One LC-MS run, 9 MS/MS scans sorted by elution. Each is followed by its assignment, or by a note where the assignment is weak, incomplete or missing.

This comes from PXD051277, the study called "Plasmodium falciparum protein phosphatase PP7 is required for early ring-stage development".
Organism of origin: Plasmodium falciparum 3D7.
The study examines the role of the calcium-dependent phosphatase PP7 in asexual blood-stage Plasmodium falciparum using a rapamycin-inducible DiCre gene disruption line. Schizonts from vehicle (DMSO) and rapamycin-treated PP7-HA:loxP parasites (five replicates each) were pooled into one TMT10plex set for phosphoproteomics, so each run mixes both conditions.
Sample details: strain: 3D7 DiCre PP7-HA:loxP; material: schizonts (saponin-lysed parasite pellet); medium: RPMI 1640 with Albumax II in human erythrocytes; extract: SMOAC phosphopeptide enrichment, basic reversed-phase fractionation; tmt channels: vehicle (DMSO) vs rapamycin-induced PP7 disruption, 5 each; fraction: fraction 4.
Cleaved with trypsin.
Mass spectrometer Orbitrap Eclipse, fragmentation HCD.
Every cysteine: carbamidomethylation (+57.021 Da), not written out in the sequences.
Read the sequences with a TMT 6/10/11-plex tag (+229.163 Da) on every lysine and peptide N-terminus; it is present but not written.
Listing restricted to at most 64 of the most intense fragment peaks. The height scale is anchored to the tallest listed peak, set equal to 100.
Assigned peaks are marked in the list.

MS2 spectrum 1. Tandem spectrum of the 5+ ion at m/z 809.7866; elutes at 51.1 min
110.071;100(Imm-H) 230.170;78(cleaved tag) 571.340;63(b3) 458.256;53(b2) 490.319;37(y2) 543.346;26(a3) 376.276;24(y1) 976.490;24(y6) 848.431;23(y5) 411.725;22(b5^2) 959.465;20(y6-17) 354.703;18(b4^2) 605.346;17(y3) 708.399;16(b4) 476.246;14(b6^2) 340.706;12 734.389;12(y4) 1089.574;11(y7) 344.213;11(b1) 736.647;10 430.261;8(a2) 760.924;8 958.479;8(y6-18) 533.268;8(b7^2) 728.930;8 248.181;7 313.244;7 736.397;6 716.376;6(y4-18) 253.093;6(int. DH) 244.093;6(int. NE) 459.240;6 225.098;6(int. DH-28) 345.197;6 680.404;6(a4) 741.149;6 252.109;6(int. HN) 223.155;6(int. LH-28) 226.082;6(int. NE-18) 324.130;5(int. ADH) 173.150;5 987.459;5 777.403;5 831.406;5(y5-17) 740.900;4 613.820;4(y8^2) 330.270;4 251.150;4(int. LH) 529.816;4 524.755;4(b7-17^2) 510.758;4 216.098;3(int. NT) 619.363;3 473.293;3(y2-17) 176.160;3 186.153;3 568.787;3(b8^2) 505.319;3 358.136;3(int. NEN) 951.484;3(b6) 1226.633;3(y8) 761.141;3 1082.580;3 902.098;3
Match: NNLHNENAS(ph)NKLNENTGNDADHIQNEDNK via the M+1 peak (0.55); else NNLHNENASNKLNENT(ph)GNDADHIQNEDNK via the M+1 peak (0.35)
Protein: Ubiquitin-like protein, putative (PF3D7_0922100, Q8I2T2)

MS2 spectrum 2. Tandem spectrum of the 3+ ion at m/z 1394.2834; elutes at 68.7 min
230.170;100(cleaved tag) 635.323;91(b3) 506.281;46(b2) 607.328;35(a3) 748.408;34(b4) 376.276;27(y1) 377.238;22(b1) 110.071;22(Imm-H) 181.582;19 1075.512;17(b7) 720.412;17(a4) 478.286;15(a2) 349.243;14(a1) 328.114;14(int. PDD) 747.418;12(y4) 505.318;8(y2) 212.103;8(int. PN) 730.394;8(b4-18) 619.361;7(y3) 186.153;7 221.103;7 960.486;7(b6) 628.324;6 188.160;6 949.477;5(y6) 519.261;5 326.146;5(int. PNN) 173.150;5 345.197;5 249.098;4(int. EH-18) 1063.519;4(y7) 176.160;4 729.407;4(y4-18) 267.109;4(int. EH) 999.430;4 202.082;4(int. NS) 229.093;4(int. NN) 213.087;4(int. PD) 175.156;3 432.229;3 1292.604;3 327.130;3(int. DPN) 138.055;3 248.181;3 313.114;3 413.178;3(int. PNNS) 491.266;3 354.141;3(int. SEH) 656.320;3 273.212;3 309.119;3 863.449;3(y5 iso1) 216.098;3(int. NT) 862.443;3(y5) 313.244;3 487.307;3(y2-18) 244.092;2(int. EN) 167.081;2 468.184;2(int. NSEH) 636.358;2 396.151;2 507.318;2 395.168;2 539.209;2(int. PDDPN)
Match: FEEIPDDPNNSLDNTENSEHM(ox)NTNNNSDQNEK via the M+1 peak (0.75); else FEEIPDDPNNSLDNTENSEHM(ox)NTNN(deam)NSDQNEK (0.05)

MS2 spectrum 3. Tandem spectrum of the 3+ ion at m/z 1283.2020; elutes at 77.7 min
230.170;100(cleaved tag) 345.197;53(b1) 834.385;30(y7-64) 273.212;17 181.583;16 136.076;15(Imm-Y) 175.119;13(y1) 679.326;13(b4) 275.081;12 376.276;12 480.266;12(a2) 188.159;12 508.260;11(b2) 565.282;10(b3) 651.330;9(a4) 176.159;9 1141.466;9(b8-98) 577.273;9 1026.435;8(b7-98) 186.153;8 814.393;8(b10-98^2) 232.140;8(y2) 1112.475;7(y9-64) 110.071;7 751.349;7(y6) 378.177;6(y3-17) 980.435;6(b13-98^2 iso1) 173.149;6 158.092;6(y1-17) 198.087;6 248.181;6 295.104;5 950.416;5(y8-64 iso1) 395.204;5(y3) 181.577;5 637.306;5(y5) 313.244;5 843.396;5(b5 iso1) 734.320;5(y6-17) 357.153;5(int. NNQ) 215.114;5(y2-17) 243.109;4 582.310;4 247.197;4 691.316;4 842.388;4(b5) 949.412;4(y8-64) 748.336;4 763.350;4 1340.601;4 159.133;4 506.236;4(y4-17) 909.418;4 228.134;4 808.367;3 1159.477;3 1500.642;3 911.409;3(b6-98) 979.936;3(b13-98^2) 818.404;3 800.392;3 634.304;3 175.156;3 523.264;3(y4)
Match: DYGNYS(ph)DDKEGCNINCNIYDM(ox)NNQYGR via the M+1 peak (0.98)
Chemical formula: C150[13C]8H235N42[15N]2O60PS3; Monoisotopic mass: 3845.5799 Da; Matched intensity: 66%; Protein: Uncharacterized protein (PF3D7_1308400, C0H5A6)

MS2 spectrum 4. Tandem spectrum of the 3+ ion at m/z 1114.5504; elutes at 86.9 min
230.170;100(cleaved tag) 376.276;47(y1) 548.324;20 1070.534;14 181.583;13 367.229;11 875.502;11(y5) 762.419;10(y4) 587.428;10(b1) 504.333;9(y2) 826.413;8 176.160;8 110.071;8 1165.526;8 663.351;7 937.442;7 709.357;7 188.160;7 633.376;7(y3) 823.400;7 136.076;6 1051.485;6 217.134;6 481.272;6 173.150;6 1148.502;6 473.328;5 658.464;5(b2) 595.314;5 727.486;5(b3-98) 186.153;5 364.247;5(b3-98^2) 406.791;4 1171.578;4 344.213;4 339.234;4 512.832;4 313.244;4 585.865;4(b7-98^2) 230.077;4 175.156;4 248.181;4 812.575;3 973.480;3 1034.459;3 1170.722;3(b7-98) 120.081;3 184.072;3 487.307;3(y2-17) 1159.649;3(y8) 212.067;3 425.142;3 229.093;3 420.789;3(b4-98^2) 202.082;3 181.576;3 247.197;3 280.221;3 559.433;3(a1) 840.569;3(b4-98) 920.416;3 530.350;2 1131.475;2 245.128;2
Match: KAS(ph)LTTQSTS(ph)NNTNDGNILEEQK via the M+1 peak (0.30); else KAS(ph)LTTQS(ph)TSNNTNDGNILEEQK via the M+1 peak (0.25); else KAS(ph)LTTQSTSNNT(ph)NDGNILEEQK via the M+1 peak (0.25); else KAS(ph)LTTQST(ph)SNNTNDGNILEEQK via the M+1 peak (0.15)
Protein: Kelch domain-containing protein, putative (PF3D7_1125800, Q8IIA6)

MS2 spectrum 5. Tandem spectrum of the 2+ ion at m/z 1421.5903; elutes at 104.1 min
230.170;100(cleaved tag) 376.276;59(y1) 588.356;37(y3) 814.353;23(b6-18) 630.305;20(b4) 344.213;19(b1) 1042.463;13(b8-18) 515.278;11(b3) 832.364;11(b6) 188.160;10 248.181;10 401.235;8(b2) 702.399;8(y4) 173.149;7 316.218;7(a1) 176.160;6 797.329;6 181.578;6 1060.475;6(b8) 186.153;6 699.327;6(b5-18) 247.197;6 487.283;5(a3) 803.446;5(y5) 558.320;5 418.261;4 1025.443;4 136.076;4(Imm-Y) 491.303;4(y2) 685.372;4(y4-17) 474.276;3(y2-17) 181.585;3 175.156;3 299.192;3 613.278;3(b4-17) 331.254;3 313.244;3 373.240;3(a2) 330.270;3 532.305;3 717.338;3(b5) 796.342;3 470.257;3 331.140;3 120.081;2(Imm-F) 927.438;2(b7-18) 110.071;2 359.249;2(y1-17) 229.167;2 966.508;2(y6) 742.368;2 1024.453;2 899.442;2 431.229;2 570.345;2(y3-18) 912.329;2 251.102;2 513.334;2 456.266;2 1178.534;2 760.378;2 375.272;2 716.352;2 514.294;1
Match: NGNDSDIDYGS(ph)NFS(ph)YTNPDK via the M+1 peak (0.30); else NGNDSDIDY(ph)GSNFS(ph)YTNPDK via the M+1 peak (0.30); else NGNDSDIDY(ph)GS(ph)NFSYTNPDK via the M+1 peak (0.15); else NGNDS(ph)DIDYGSNFS(ph)YTNPDK via the M+1 peak (0.15)
Protein: Oocyst rupture protein 1, putative (PF3D7_1146600, Q8IHQ2)

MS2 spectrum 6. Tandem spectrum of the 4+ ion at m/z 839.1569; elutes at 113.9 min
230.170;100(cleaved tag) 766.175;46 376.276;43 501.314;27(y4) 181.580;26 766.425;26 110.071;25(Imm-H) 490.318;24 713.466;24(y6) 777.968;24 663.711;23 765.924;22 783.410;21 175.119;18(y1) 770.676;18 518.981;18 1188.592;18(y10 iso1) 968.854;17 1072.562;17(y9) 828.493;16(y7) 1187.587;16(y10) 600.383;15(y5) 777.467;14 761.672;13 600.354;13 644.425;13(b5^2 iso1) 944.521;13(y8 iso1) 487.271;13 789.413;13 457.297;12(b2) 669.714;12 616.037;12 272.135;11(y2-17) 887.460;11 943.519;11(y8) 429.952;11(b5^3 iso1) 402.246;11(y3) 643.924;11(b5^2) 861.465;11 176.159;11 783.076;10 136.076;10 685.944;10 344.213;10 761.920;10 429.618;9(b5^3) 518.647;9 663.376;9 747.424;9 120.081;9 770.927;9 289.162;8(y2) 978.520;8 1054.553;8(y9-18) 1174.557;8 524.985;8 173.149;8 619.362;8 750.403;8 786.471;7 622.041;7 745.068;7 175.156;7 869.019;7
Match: LNKKDT(ph)S(ph)DIS(ph)HDEDDLVVINR (0.65)

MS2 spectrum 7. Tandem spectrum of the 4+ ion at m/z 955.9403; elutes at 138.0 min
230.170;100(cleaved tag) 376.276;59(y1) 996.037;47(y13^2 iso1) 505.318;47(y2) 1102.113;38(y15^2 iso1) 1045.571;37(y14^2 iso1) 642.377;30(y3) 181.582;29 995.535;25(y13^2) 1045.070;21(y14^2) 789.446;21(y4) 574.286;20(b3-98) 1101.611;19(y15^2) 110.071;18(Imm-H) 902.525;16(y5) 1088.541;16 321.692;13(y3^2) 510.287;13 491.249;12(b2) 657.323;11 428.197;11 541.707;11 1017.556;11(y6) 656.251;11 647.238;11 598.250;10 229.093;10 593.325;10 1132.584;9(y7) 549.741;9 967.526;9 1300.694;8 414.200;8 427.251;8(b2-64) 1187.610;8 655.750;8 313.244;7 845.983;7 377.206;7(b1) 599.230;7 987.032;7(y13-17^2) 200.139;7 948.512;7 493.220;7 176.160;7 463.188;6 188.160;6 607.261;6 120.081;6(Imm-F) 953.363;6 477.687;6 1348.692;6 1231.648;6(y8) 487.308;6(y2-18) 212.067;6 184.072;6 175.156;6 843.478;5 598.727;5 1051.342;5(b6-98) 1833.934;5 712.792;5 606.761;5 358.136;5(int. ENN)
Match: M(ox)NT(ph)T(ph)S(ph)EENNILVGENTKVDDIFHEK (0.98)
Chemical formula: C145[13C]12H256N36[15N]3O62P3S; Monoisotopic mass: 3819.7325 Da; Precursor mass error: -0.1 ppm; Matched intensity: 65%; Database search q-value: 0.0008; Protein: Uncharacterized protein (PF3D7_1025900, A0A143ZYA5)

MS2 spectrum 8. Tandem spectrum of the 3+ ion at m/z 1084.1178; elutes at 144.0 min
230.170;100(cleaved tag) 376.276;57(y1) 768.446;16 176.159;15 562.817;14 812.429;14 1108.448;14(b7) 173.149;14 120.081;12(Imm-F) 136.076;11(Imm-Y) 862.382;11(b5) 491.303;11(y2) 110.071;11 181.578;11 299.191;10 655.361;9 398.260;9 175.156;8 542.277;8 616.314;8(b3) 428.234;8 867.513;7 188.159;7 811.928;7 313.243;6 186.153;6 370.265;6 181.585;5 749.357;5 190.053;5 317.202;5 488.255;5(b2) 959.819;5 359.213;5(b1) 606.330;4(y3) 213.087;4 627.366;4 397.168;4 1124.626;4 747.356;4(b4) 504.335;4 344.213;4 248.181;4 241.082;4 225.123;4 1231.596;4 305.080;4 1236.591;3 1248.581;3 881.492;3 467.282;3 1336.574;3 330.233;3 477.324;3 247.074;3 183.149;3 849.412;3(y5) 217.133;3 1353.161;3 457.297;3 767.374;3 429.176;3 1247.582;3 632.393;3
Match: EEQMDMDINYFDNPFS(ph)DNEDDK via the M+1 peak (0.60); else EEQMDMDINY(ph)FDNPFSDNEDDK via the M+1 peak (0.30)
Protein: U4/U6.U5 tri-snRNP-associated protein 1, putative (PF3D7_0323700, O97303)

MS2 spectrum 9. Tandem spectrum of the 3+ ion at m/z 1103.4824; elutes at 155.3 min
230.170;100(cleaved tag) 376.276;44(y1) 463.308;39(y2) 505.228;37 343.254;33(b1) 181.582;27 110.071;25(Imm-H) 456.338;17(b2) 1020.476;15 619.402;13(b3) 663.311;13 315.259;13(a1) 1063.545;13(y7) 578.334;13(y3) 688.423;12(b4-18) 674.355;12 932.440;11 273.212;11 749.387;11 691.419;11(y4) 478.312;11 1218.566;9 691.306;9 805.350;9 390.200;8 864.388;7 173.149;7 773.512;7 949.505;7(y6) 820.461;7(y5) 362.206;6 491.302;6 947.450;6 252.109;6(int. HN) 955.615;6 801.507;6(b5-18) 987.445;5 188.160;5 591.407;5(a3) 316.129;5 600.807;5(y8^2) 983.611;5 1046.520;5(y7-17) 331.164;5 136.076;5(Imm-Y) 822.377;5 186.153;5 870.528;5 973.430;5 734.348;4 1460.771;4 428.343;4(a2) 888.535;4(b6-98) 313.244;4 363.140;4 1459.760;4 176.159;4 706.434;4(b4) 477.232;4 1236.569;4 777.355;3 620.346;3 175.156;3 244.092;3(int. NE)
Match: LLYSIS(ph)LES(ph)Y(ph)DEPEHNEELDSK (0.75); else LLYS(ph)ISLES(ph)Y(ph)DEPEHNEELDSK (0.15)
Protein: START domain-containing protein (PF3D7_0911100, Q8I341)